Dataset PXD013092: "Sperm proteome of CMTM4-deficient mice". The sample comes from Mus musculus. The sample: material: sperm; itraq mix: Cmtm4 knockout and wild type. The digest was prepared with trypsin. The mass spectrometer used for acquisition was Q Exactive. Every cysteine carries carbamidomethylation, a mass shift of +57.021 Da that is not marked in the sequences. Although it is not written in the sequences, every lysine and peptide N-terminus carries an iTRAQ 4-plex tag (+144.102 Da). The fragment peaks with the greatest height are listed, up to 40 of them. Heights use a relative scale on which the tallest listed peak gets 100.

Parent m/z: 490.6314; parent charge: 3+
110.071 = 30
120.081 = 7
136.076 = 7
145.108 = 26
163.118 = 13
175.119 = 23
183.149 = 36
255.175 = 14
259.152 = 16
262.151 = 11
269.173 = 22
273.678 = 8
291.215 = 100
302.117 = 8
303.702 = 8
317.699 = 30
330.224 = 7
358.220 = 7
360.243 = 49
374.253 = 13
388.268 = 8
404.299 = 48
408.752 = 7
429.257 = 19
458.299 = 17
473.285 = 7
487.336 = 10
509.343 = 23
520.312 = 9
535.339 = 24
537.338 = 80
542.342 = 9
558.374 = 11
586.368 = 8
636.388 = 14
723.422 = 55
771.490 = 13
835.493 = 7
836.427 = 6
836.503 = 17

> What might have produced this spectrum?
RVHPISTMIK (99%)

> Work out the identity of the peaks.
y1 = 291.215; b3 = 537.338; y5 = 723.422; y2 = 404.299; b4++ = 317.699; H immonium = 110.071; whole tag = 145.108; y3 = 535.339; a3 = 509.343; b3++ = 269.173; y6 = 836.503; y4 = 636.388; b3-NH3 = 520.312; b6-H2O++ = 408.752

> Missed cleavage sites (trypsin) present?
1, on the C-terminal side of R1.

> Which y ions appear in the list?
y1, y2, y3, y4, y5 and y6.

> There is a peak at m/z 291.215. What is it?
That peak, m/z 291.215, is y1: the last residue (K), charge 1+.